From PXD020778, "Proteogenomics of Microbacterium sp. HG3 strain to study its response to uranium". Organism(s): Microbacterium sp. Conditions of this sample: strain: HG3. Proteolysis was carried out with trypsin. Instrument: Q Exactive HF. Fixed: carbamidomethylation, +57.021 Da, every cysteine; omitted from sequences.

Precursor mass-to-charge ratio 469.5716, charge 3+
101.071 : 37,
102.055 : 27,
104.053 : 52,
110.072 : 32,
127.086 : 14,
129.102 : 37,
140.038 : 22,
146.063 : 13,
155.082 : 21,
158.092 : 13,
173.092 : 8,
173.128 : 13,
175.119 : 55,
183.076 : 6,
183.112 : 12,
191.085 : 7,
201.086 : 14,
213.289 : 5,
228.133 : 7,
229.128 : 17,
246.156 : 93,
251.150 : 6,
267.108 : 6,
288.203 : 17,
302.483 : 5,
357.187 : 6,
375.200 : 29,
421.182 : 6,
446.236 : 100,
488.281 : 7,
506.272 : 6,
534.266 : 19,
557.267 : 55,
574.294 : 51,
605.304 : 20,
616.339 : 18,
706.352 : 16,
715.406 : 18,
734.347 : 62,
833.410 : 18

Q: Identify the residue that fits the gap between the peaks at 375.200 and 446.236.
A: The observed gap, 71.036, agrees with the residue mass of alanine (A), 71.037.

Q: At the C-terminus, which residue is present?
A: It is arginine (R).

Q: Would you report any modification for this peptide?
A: None to report.

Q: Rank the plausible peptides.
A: GPEHLAEVQAEAR
ID confidence: 99%

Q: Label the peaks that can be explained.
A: immonium Q at 101.071; immonium E at 102.055; immonium H at 110.072; a(2) at 127.086; b(2) at 155.082; y(1)-NH3 at 158.092; internal AE-CO at 173.092; y(1) at 175.119; internal AE-H2O at 183.076; internal AE at 201.086; internal VQ at 228.133; y(2)-NH3 at 229.128; y(2) at 246.156; internal HL at 251.150; internal EH at 267.108; y(3)-H2O at 357.187; y(3) at 375.200; b(4) at 421.182; y(4) at 446.236; a(5) at 506.272; b(5) at 534.266; y(5)-NH3 at 557.267; y(5) at 574.294; b(6) at 605.304; a(7) at 706.352; b(7) at 734.347; b(8) at 833.410

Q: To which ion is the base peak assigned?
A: The peak at m/z 446.236 belongs to y(4), i.e. the last 4 residues (AEAR), charge 1+.

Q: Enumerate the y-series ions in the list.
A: y1, y2, y3, y4 and y5.